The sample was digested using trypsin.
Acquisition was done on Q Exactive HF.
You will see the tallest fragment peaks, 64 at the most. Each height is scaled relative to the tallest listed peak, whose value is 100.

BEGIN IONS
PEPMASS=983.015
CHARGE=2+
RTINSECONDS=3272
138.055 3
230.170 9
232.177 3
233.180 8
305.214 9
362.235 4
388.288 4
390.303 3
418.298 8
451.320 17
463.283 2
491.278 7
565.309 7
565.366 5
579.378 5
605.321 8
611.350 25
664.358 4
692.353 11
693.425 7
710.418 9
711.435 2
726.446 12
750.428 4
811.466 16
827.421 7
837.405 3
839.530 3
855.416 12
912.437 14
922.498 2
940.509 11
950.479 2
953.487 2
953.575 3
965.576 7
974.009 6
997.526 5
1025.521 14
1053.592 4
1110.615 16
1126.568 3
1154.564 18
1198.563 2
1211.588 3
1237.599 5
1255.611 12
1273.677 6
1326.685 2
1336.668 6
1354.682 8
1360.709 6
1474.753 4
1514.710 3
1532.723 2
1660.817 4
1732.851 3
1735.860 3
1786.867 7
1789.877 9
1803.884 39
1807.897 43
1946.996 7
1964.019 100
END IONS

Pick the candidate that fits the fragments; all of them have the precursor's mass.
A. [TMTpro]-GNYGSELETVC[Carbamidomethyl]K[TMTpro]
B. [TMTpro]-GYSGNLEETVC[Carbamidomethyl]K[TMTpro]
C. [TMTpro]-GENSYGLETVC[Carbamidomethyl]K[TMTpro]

Option C. Count the b and y ions that match: 14 for A, 11 for B and 21 for C.

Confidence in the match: 99%
Assignments:
- 305.214: whole tag
- 362.235: b1
- 451.320: y1
- 463.283: a2
- 491.278: b2
- 605.321: b3
- 611.350: y2
- 664.358: a4
- 692.353: b4
- 710.418: y3
- 811.466: y4
- 827.421: a5
- 837.405: b5-18
- 855.416: b5
- 912.437: b6
- 922.498: y5-18
- 940.509: y5
- 974.009: prec-18(2+)
- 997.526: a7
- 1025.521: b7
- 1053.592: y6
- 1110.615: y7
- 1126.568: a8
- 1154.564: b8
- 1237.599: b9-18
- 1255.611: b9
- 1273.677: y8
- 1326.685: a10
- 1336.668: b10-18
- 1354.682: b10
- 1360.709: y9
- 1474.753: y10
- 1514.710: b11